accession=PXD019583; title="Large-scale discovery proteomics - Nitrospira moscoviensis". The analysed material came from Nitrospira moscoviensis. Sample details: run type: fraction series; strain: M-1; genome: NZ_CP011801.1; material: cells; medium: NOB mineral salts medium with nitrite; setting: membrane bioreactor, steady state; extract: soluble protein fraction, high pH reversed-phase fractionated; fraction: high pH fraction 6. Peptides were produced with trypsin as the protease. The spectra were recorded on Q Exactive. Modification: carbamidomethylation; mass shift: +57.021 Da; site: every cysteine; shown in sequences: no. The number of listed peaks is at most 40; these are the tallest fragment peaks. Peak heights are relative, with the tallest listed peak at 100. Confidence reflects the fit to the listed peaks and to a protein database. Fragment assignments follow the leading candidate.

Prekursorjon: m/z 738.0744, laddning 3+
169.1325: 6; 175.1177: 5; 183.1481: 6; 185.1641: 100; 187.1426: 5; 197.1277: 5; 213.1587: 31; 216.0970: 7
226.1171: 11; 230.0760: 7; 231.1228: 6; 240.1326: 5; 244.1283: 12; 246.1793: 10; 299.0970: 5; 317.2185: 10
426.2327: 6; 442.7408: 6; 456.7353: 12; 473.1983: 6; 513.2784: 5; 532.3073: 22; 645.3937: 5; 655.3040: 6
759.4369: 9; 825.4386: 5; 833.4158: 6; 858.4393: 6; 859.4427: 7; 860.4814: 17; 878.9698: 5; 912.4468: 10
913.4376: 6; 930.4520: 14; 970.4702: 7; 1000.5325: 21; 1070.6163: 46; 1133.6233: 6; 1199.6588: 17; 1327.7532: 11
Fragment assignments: 246.1793 = y2 | 317.2185 = y3 | 532.3073 = y5 | 645.3937 = y6 | 759.4369 = y7 | 860.4814 = y8 | 1070.6163 = y10 | 1199.6588 = y11 | 1327.7532 = y12 | 878.9698 = y16++ | 1000.5325 = y19++ | 213.1587 = b2 | 185.1641 = a2 | 216.0970 = int. TN | 226.1171 = int. VSG-H2O | 230.0760 = int. ND | 244.1283 = int. VSG | 426.2327 = int. PLTN
Best match: IVSGVNDSLKEPLTNISQAVK
Assignment confidence: 0.99
Modified residues: none; Monoisotopic mass: 2211.2111 Da; Precursor mass error: -4.4 ppm; Share of listed intensity explained: 70%; Bonds covered: 11 of 20; Protein: Putative membrane protein (NITMOv2_3347, A0A0K2GFV9); Residues: 271-291; Observed mass: 2211.201 Da; Order taken from the database: I1-V2, S3-V5, N6-L9, P12-L13, S17-Q18, V20-K21